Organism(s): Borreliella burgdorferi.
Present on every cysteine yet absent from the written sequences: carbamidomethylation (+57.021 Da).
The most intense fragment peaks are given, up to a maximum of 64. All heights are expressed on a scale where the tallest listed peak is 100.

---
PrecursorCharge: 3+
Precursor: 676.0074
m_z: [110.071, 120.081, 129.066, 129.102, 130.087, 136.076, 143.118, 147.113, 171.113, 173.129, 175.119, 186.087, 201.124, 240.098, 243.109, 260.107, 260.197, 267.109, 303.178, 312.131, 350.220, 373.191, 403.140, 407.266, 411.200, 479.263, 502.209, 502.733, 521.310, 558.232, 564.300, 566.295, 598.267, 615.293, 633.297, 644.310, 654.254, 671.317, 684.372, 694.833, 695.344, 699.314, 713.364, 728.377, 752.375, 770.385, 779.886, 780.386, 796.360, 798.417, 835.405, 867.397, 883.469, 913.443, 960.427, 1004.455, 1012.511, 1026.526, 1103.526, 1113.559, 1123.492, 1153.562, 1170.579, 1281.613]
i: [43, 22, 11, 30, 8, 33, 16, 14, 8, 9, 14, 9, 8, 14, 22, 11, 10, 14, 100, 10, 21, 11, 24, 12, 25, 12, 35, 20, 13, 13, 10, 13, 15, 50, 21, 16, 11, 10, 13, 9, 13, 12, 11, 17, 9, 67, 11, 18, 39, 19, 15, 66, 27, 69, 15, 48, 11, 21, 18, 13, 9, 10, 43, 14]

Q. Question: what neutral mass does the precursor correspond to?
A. The m/z less the proton mass (1.00728), all multiplied by 3, is 2025.000 Da.

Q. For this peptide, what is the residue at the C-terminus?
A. The residue is lysine (K).

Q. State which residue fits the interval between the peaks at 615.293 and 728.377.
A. gap=113.084; residue=leucine or isoleucine (L/I); residue mass=113.084

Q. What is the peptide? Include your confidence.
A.
#1 NQCVLIQGSIDNYNFLK: near certain, 99%

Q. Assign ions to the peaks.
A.
- F immonium, 120.081
- y1-H2O, 129.102
- y1-NH3, 130.087
- Y immonium, 136.076
- y1, 147.113
- b2, 243.109
- y2, 260.197
- int(CVL), 373.191
- b3, 403.140
- y3, 407.266
- b4, 502.209
- y4, 521.310
- b5-NH3, 598.267
- b5, 615.293
- y5, 684.372
- b6, 728.377
- y6, 798.417
- y8, 1026.526
- y10-NH3, 1153.562
- y10, 1170.579
- y11-NH3, 1281.613

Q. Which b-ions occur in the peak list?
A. b2, b3, b4, b5 and b6.

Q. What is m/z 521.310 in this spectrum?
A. The ion y4 gives the peak at m/z 521.310; it corresponds to the last 4 residues (NFLK), charge 1+.

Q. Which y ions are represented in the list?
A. y1, y2, y3, y4, y5, y6, y8 and y10.

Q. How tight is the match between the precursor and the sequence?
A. The calculated m/z comes out at 676.0069, for an error of +0.7 ppm.